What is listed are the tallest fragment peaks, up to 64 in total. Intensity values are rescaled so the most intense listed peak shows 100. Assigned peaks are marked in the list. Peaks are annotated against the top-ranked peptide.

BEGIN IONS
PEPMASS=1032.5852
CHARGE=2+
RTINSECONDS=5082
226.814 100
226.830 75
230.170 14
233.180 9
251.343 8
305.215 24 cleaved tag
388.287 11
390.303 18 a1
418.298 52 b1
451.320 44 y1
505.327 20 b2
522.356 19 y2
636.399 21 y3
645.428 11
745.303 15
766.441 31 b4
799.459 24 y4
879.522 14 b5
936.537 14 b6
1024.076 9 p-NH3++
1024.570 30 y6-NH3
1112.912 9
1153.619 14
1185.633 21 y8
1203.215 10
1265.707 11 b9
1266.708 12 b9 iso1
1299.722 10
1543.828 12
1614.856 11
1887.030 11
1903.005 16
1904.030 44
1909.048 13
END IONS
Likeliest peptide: [TMTpro]-LSFNLGSELYNAK[TMTpro] (99%)
Elemental formula: C82[13C]14H152N18[15N]4O27
Monoisotopic mass: 2063.1548 Da
Precursor error: +0.5 ppm
Bond coverage: 9 of 12
Protein: Uncharacterized protein (Bd2927, Q6MJ56)
Location: 180-192
Protein's organism: Bdellovibrio bacteriovorus
Measured neutral mass: 2063.156 Da

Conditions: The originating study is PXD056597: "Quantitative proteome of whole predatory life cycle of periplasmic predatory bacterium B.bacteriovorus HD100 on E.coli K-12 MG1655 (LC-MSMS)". Species of origin: Bdellovibrio bacteriovorus HD100. Sample conditions: strain: HD100 and K-12 MG1655; material: cell pellet; genotype: wild type; medium: Ca/HEPES buffer. Digestion enzyme: trypsin. Acquired on Orbitrap Fusion Lumos.